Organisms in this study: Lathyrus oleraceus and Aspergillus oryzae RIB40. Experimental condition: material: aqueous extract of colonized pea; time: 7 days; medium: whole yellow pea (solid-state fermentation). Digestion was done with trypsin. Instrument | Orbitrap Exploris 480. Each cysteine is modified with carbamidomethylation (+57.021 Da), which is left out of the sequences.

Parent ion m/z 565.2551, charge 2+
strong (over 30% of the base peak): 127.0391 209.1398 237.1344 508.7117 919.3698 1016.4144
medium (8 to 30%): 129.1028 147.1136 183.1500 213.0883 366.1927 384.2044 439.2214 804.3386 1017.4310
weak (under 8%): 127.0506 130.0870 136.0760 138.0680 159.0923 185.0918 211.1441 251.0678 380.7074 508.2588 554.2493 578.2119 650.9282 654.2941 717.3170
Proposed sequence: LPDSYDYEK (near certain)
Mods: none | Formula: C51H72N10O19 | Monoisotopic mass: 1128.4975 Da | Precursor mass error: -1.7 ppm | Matched intensity: 40% | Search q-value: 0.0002 | Protein: Probable alpha-fucosidase A (afcA, Q2USL3) | Position in protein: 521-529 | Species: Aspergillus oryzae | Residues the ladder does not order: Y7-E8
Ion assignments: 147.1136 is y1 +K | 439.2214 is y3 +YE | 554.2493 is y4 +D | 717.3170 is y5 +Y | 804.3386 is y6 +S | 919.3698 is y7 +D | 1016.4144 is y8 +P | 508.7117 is y8++ | 211.1441 is b2 +LP | 129.1028 is y1-H2O | 130.0870 is y1-NH3 | 183.1500 is a2 | 578.2119 is int. PDSYD | 136.0760 is immonium Y